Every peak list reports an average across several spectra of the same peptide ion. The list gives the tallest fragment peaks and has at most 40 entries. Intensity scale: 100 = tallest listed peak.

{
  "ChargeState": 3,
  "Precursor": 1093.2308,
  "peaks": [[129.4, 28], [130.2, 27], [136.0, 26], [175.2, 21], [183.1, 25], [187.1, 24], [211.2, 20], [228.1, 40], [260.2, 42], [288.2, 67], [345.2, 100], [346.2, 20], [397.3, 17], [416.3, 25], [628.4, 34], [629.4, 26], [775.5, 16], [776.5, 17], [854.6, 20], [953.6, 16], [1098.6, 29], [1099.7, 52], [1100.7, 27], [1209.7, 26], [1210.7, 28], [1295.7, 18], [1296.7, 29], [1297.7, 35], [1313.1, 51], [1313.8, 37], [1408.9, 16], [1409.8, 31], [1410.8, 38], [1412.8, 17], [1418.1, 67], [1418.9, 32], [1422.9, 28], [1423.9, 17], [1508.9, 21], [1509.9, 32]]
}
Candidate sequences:
- TWGVPIPVFYHVDSQEPLITEETIEHIK (strong)
Calculated mass: 3276.6707 Da | Matched intensity: 53% | Backbone bonds with an ion: 11 of 27 | Order not fixed by the main ion series: T1-W2, P5-I6, P7-H11, D13-Q15, P17-I19, T20-E25, I27-K28
Ions assigned: 136.0 is Imm-Y; 260.2 is y(2)+; 288.2 is b(2)+; 345.2 is b(3)+; 397.3 is y(3)+; 416.3 is a(4)+; 628.4 is y(16)+++; 776.5 is y(13)++; 1099.7 is y(9)+; 1100.7 is y(9)+ M+1; 1297.7 is b(11)+; 1313.1 is y(22)++; 1408.9 is y(24)-H2O++; 1418.1 is y(24)++; 1422.9 is y(12)+; 1423.9 is y(12)+ M+1; 1509.9 is b(26)++

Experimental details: Sampled organism(s): Zea mays. Note that fragmentation was by HCD. Expect fragment mass errors of up to 0.5 m/z.